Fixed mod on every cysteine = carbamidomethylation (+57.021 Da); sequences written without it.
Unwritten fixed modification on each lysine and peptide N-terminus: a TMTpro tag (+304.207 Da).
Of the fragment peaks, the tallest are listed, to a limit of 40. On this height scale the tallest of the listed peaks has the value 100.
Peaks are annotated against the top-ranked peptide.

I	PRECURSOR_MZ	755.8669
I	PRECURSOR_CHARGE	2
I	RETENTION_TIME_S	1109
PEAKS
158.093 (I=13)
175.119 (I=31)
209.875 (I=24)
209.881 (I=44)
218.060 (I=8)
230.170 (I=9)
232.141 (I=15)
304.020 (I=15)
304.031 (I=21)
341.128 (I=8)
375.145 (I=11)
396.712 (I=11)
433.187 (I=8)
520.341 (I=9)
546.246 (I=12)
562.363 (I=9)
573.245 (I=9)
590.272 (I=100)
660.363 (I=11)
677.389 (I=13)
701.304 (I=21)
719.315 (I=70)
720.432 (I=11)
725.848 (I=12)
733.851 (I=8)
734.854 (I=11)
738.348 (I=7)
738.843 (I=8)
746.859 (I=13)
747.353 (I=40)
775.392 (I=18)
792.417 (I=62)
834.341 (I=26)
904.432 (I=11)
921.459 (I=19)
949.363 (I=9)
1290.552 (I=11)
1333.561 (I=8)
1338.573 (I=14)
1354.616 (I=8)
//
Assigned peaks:
m/z 590.27: y(5)
m/z 719.32: y(6)
m/z 792.42: b(4)
m/z 747.35: parent-NH3++
m/z 175.12: y(1)
m/z 834.34: y(7)
m/z 701.30: y(6)-H2O
m/z 921.46: b(5)
m/z 775.39: b(4)-NH3
m/z 232.14: y(2)
m/z 746.86: parent-H2O++
m/z 158.09: y(1)-NH3
m/z 677.39: b(3)
m/z 904.43: b(5)-NH3
m/z 660.36: b(3)-NH3
m/z 375.15: y(3)-NH3
m/z 562.36: b(2)
m/z 573.25: y(5)-NH3
m/z 949.36: y(8)
m/z 218.06: internal CG
Likeliest peptide: TRDDEPTCGR (prob. 99%)
Calculated monoisotopic mass: 1509.7166 Da
Bonds covered: 6 of 9
Observed mass: 1509.719 Da
Order not fixed by the main ion series: T1-R2, P6-C8

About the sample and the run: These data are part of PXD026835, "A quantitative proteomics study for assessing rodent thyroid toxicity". The origin of the sample is Rattus norvegicus. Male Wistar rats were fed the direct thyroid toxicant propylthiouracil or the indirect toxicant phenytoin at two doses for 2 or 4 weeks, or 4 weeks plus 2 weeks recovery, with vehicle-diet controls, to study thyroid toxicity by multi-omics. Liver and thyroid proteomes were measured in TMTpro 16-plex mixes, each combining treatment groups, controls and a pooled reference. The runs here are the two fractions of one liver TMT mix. The proteins were cleaved with trypsin. Acquired on Q Exactive HF with HCD.